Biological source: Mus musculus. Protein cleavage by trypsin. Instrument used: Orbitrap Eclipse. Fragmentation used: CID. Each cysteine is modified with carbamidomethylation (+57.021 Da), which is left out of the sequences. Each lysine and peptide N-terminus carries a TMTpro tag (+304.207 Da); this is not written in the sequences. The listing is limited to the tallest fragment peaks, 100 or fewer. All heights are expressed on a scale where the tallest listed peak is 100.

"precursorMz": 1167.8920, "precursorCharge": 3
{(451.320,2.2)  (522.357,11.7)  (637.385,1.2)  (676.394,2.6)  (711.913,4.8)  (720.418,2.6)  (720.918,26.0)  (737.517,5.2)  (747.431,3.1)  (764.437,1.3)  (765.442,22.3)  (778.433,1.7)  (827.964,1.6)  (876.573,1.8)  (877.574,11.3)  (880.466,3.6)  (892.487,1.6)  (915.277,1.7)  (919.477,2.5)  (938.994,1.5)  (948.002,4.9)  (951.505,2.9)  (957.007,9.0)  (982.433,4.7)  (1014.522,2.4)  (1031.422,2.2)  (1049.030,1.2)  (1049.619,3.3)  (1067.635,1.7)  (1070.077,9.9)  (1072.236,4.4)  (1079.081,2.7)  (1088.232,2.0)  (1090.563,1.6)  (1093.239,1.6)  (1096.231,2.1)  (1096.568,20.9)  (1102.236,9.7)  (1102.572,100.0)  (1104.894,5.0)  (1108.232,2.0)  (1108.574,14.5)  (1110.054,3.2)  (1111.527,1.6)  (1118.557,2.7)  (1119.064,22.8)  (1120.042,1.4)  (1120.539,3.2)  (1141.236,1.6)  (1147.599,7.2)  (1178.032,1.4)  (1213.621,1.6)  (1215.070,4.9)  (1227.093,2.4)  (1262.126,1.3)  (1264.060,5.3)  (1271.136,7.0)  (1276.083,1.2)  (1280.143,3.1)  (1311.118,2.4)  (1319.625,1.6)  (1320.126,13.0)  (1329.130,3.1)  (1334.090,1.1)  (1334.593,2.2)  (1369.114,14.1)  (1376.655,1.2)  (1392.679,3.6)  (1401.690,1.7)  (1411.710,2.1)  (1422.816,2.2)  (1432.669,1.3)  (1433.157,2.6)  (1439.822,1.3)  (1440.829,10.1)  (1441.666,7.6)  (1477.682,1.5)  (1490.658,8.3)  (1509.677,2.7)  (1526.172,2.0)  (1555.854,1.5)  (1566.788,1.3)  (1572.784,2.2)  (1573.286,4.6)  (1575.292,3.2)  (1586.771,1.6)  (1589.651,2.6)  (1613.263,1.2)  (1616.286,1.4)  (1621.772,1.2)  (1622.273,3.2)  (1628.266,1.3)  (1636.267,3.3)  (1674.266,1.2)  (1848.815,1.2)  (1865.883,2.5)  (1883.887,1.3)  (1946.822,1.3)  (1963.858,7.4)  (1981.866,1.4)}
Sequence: KGT(+79.97)GDCS(+79.97)DEEVDGKADGADAK (0.99)
Modifications: phosphorylation on T3 and phosphorylation on S7 | Formula: C114[13C]28H235N29[15N]8O57P2S | Precursor mass error: +0.5 ppm | Explained intensity: 44% | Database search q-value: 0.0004 | Measured neutral mass: 3500.654 Da | Residues whose order the peaks leave open: G2-T3, G4-D5, C6-S7, G13-K14, G17-A18
Explained peaks:
* 451.320 = y1
* 522.357 = y2
* 637.385 = y3
* 765.442 = y5
* 880.466 = y6
* 951.505 = y7
* 1440.829 = y9
* 720.918 = y9++
* 1555.854 = y10
* 778.433 = y10++
* 827.964 = y11++
* 892.487 = y12++
* 957.007 = y13++
* 1014.522 = y14++
* 1178.032 = y16++
* 1264.060 = y18++
* 737.517 = b1
* 1147.599 = b5
* 1589.651 = b8
* 1946.822 = b11
* 1031.422 = b12++
* 1276.083 = b14++
* 1369.114 = b16++
* 1433.157 = b18++
* 1490.658 = b19++
* 1526.172 = b20++
* 747.431 = y5-H2O
* 1422.816 = y9-H2O
* 711.913 = y9-H2O++
* 948.002 = y13-H2O++
* 1049.030 = y15-H3PO4++
* 1215.070 = y18-H3PO4++
* 1334.090 = y20-H3PO4++
* 877.574 = b3-H3PO4
* 1049.619 = b5-H3PO4
* 1376.655 = b7-H3PO4
* 1848.815 = b11-H3PO4
* 1963.858 = b12-H3PO4
* 982.433 = b12-H3PO4++
* 1227.093 = b14-H3PO4++
* 1320.126 = b16-H3PO4++
* 1441.666 = b19-H3PO4++
* 676.394 = internal DGKA
* 1334.593 = y20-H3PO4++ isotope